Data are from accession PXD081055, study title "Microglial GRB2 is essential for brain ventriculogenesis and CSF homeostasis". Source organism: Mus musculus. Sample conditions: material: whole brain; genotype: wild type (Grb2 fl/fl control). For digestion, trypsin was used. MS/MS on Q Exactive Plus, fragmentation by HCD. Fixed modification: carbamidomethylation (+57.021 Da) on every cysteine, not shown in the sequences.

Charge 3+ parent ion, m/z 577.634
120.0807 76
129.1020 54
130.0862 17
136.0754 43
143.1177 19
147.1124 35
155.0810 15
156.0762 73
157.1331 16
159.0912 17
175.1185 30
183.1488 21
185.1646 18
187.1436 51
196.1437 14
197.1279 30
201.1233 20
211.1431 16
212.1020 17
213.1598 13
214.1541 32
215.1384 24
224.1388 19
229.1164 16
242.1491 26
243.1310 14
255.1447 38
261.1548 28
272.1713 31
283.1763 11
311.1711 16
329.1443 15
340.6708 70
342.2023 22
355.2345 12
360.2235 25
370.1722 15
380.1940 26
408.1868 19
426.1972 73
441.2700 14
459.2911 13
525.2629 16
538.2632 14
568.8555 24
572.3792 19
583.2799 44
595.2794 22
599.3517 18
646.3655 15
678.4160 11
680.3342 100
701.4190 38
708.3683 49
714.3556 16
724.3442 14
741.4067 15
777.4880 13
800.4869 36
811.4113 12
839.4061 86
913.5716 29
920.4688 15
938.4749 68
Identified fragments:
156.08: y1 +H
255.14: y2 +V
370.17: y3 +D
583.28: y6 +GGV
680.33: y7 +P
340.67: y7^2
215.14: b2 +TI
538.26: b5 +DAH
595.28: b6 +G
708.37: b7 +L
839.41: b8 +M
938.47: b9 +V
197.13: b2-18
920.47: b9-18
187.14: a2
811.41: a8
212.10: internal-PGG
311.17: internal-PGGV
329.14: internal-GGVD
426.20: internal-PGGVD
525.26: internal-PGGVDV
Peptide call: TIDAHGLMVLPGGVDVH 99%
Chemical formula: C76H123N21O23S
Theoretical neutral mass: 1729.8821 Da
Matched intensity: 46%
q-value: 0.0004
Protein's organism: Mus musculus
Order taken from the database: T1-I2, D3-H5, G12-V14